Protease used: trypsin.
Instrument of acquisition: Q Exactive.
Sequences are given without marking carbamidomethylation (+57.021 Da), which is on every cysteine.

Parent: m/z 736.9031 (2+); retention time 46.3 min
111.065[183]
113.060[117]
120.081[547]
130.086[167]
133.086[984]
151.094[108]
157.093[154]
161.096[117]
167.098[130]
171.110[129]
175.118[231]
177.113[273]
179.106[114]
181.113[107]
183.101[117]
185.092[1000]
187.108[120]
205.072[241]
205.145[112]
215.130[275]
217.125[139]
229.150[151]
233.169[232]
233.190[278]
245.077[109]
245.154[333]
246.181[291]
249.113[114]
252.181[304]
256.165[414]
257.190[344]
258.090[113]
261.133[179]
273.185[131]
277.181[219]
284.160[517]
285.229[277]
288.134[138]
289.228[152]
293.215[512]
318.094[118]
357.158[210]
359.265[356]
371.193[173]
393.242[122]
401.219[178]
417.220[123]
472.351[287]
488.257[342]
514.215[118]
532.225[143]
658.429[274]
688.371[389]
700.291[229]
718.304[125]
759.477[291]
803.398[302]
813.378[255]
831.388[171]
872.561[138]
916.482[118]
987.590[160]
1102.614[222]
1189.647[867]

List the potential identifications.
(ac)-AAVSDDLTWLLVK 0.99

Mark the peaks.
246.181,y2
359.265,y3
472.351,y4
658.429,y5
759.477,y6
872.561,y7
987.590,y8
1102.614,y9
1189.647,y10
185.092,b2
284.160,b3
371.193,b4
130.086,y1-NH3
256.165,a3
318.094,int SDD
401.219,int LTW

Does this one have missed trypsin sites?
No, none.

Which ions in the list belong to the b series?
b2, b3 and b4.